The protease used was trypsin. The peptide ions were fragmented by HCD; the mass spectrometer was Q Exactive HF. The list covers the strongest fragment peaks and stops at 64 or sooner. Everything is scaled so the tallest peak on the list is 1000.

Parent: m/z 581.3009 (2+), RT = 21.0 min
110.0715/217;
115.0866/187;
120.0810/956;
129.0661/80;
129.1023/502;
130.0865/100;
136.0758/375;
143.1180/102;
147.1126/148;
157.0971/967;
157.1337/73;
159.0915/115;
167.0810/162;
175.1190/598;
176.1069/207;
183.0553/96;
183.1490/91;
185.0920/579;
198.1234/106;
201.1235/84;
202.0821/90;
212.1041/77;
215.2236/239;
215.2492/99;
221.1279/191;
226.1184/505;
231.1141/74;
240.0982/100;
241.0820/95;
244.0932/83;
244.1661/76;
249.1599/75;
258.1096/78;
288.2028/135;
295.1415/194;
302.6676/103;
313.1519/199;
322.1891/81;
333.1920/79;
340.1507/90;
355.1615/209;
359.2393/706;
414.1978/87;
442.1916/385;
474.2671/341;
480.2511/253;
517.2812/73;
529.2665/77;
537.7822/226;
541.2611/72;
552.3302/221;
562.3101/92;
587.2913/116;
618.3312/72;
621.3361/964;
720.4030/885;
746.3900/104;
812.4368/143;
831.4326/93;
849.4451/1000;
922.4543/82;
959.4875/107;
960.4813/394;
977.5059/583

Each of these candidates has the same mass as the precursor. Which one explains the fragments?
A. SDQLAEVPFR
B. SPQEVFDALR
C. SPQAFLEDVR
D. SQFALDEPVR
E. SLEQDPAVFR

Candidate B, SPQEVFDALR. Looking at matched b and y ions, we get 3 for A, 13 for B, 6 for C, 2 for D and 4 for E.

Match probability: 0.99
Peak identities: {"y7": 849.4451, "a2": 157.0971, "y5": 621.3361, "immonium F": 120.0810, "y6": 720.4030, "y3": 359.2393, "y1": 175.1190, "y8": 977.5059, "b2": 185.0920, "int(PQ)": 226.1184, "y8-NH3": 960.4813, "b4": 442.1916, "y4": 474.2671, "y8-H2O++": 480.2511, "y9++": 537.7822, "int(PQE)": 355.1615, "b3": 313.1519, "b3-H2O": 295.1415, "b2-H2O": 167.0810, "y2": 288.2028, "y8-H2O": 959.4875, "int(PQ-CO)": 198.1234, "int(QE-H2O)": 240.0982, "y7-H2O": 831.4326, "a4": 414.1978, "int(QE)": 258.1096, "y9-NH3++": 529.2665, "b5": 541.2611}